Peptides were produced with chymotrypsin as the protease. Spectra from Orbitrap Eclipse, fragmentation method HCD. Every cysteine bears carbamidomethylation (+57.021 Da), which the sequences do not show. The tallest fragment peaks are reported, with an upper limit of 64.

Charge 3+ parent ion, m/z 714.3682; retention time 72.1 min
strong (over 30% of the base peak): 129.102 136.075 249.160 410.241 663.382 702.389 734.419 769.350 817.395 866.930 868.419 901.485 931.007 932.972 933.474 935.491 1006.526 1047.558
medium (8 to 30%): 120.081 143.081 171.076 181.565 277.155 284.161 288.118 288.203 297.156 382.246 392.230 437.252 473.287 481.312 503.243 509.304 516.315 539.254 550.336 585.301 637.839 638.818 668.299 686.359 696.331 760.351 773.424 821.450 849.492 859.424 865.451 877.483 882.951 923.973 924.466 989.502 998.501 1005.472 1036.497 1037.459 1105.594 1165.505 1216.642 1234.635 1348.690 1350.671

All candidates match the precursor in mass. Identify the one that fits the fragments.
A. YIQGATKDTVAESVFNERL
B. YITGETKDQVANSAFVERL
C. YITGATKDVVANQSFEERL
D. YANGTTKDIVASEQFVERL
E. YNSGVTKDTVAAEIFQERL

B
Number of matched b and y ions: 4 for A, 13 for B, 4 for C, 5 for D and 2 for E.

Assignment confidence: high
Peak annotations: {"y2": 288.203, "y4": 516.315, "y5": 663.382, "y6": 734.419, "y7": 821.450, "y8": 935.491, "y9": 1006.526, "y10": 1105.594, "y12": 1348.690, "y17(2+)": 932.972, "y18(2+)": 989.502, "b2": 277.155, "b9": 1036.497, "y11-NH3": 1216.642, "y17-H2O(2+)": 923.973, "y17-NH3(2+)": 924.466, "a2": 249.160, "int. TGE": 288.118, "imm(F)": 120.081, "imm(Y)": 136.075, "y17(2+) iso1": 933.474}